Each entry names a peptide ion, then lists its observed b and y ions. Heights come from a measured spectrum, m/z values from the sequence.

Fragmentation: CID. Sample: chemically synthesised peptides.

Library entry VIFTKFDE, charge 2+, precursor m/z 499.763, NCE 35
213.160 (27) <b2>
360.228 (3) <b3>
393.687 (4) <y6(2+)>
450.229 (3) <y7(2+)>
461.276 (2) <b4>
538.251 (3) <y4>
589.371 (1) <b5>
639.298 (8) <y5>
786.367 (100) <y6>
851.466 (2) <b7>
899.451 (2) <y7>

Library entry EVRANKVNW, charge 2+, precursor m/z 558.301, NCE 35
205.097 (42) <y1>
319.140 (3) <y2>
349.701 (1) <b6(2+)>
418.208 (7) <y3>
456.257 (15) <b4>
493.780 (8) <y8(2+)>
546.303 (2) <y4>
698.394 (2) <b6>
797.463 (4) <b7>
911.506 (100) <b8>

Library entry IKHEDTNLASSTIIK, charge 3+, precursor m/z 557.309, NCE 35
242.186 (4) <b2>
260.197 (6) <y2>
312.161 (2) <b5(2+)>
360.219 (2) <y7(2+)>
362.685 (2) <b6(2+)>
373.281 (4) <y3>
379.245 (2) <b3>
416.761 (4) <y8(2+)>
419.706 (11) <b7(2+)>
473.782 (2) <y9(2+)>
474.329 (7) <y4>
476.248 (90) <b8(2+)>
508.288 (4) <b4>
511.767 (52) <b9(2+)>
524.306 (6) <y10(2+)>
561.361 (3) <y5>
581.819 (2) <y11(2+)>
598.799 (3) <b11(2+)>
623.315 (9) <b5>
646.341 (2) <y12(2+)>
648.393 (100) <y6>
649.323 (33) <b12(2+)>
705.865 (16) <b13(2+)>
714.870 (10) <y13(2+)>
719.430 (98) <y7>
724.362 (4) <b6>
762.407 (9) <b14(2+)>
778.918 (4) <y14(2+)>
832.514 (10) <y8>
838.405 (9) <b7>
946.557 (1) <y9>
951.489 (3) <b8>

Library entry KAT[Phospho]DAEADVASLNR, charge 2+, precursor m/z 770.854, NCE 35
289.162 (7) <y2>
381.153 (20) <b3>
402.246 (6) <y3>
441.666 (3) <b8(2+)>
487.749 (2) <y9(2+)>
489.278 (35) <y4>
491.200 (5) <b9(2+)>
496.180 (46) <b4>
523.267 (2) <y10(2+)>
560.315 (55) <y5>
567.217 (15) <b5>
570.234 (2) <b11(2+)>
580.781 (15) <y11(2+)>
626.776 (2) <b12(2+)>
659.383 (80) <y6>
671.288 (4) <y12(2+)>
683.798 (6) <b13(2+)>
696.260 (38) <b6>
706.806 (15) <y13(2+)>
774.410 (5) <y7>
845.448 (79) <y8>
882.324 (34) <b8>
974.490 (50) <y9>
981.392 (26) <b9>
1045.527 (100) <y10>
1052.430 (16) <b10>
1139.462 (3) <b11>
1160.554 (68) <y11>
1252.546 (5) <b12>
1341.568 (9) <y12>
1366.589 (7) <b13>
1412.605 (8) <y13>

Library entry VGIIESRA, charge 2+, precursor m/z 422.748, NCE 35
157.097 (8) <b2>
246.156 (3) <y2>
270.181 (34) <b3>
333.188 (25) <y3>
344.703 (52) <y6(2+)>
373.214 (4) <y7(2+)>
378.224 (60) <b7(2+)>
383.265 (35) <b4>
462.231 (80) <y4>
512.308 (13) <b5>
575.315 (100) <y5>
599.340 (1) <b6>
688.399 (16) <y6>
745.420 (16) <y7>
755.441 (3) <b7>

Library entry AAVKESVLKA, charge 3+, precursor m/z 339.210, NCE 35
143.081 (11) <b2>
215.655 (1) <y4(2+)>
242.150 (3) <b3>
250.147 (1) <b5(2+)>
293.663 (1) <b6(2+)>
331.234 (18) <y3>
387.740 (6) <y7(2+)>
430.302 (3) <y4>
437.274 (100) <y8(2+)>
463.787 (3) <b9(2+)>
472.792 (31) <y9(2+)>
517.334 (1) <y5>
586.320 (3) <b6>
646.377 (2) <y6>